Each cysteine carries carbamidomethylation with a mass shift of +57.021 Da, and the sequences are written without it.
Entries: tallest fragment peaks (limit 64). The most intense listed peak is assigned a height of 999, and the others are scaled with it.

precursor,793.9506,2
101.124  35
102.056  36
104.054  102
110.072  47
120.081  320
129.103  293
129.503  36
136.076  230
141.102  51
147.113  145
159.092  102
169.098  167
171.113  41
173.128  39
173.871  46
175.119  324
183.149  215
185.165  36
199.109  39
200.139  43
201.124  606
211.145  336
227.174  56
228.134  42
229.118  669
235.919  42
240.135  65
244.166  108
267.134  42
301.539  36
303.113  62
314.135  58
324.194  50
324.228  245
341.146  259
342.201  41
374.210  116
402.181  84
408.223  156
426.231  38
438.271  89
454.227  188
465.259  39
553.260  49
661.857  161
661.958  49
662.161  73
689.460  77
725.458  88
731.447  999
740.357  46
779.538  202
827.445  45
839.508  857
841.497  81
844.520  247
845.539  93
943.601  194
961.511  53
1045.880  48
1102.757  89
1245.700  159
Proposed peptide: DLINGMVLPLLNFK - very high
PTMs: none | Molecular formula: C74H123N17O19S | Monoisotopic mass: 1585.8902 Da | Precursor error: -2.2 ppm | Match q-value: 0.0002 | Order taken from the database: D1-L2, N4-M6, P9-L11, N12-F13
Ions assigned: 104.054 is immonium M, 120.081 is immonium F, 129.103 is y1-18, 147.113 is y1, 201.124 is a2, 229.118 is b2, 303.113 is NGM internal, 324.194 is b3-18, 324.228 is LPL internal, 342.201 is b3, 402.181 is NGMV internal, 408.223 is y3, 438.271 is PLLN internal, 731.447 is y6, 844.520 is y7, 943.601 is y8, 1245.700 is y11

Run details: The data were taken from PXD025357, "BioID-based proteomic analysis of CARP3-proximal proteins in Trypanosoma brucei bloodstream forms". The material is from Trypanosoma brucei. Sample conditions: material: cells; time: bloodstream form. The digest was prepared with trypsin. MS instrument: Q Exactive. These are deconvoluted peaks, so an ion of higher charge, the precursor included, can appear at its 1+ m/z.